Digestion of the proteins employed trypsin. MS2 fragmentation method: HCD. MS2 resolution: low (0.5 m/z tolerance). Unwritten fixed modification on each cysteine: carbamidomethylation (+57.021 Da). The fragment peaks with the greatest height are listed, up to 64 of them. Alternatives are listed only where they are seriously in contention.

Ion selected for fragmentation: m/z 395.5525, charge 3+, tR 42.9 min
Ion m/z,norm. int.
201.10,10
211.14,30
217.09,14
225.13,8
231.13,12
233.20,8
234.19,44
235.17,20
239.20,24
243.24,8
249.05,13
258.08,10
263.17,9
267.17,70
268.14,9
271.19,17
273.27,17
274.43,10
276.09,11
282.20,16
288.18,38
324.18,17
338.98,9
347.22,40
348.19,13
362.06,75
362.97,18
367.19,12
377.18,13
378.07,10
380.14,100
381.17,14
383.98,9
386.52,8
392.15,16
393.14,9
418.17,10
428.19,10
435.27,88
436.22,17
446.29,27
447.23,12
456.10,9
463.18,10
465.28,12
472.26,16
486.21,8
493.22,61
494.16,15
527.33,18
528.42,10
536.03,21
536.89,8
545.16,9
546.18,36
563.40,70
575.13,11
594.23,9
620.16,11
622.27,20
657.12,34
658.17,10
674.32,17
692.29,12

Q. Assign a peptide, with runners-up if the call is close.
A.
* HELLEQFLR (99%)

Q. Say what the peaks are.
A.
ion	m/z
y2	288.18
y3	435.27
y4	563.40
y4^2	282.20
y5	692.29
b2	267.17
b3	380.14
b4	493.22
b5	622.27
y2-NH3	271.19
b2-H2O	249.05
b3 isotope	381.17
y3 isotope	436.22
b4 isotope	494.16

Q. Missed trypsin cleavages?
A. The peptide contains none.

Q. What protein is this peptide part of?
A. HTH-type transcriptional regulator MntR (mntR, P54512), residues 77 to 85.